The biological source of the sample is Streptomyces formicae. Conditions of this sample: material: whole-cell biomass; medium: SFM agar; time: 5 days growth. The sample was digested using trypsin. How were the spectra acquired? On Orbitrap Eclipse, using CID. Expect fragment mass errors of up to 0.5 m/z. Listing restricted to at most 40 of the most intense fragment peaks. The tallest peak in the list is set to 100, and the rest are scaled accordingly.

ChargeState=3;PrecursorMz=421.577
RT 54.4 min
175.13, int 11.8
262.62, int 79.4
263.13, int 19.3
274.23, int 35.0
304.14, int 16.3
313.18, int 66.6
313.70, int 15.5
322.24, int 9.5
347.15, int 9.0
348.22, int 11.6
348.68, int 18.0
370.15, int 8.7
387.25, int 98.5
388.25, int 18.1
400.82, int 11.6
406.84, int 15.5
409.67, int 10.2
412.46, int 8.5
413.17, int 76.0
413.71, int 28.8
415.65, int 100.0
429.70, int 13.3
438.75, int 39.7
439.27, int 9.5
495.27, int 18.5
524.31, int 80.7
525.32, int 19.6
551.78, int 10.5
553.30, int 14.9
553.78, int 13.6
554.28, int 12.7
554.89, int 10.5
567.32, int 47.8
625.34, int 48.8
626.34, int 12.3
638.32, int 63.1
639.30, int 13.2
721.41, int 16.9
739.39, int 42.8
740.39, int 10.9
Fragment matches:
mz,ion
175.13,y1
262.62,y4(2+)
274.23,y2
313.18,y5(2+)
348.68,y6(2+)
370.15,b4(2+) or y3-NH3
387.25,y3
388.25,y3+i
415.65,prec-H2O(3+)
429.70,b5-H2O(2+)
438.75,b5(2+)
495.27,b6(2+)
524.31,y4
525.32,y4+i
567.32,b2
625.34,y5
626.34,y5+i
638.32,b3
639.30,b3+i
721.41,b4-H2O
739.39,b4
740.39,b4+i
ID: (tmtpro)-DFATHIVR, 99%
Formula: C51[13C]7H92N14[15N]2O15
Calculated mass: 1261.7104 Da
Intensity explained: 74%
Protein: Phosphoenolpyruvate transferase (fbiA, A0A291Q951)
Residues: 99-106
Residues the ladder does not order: D1-F2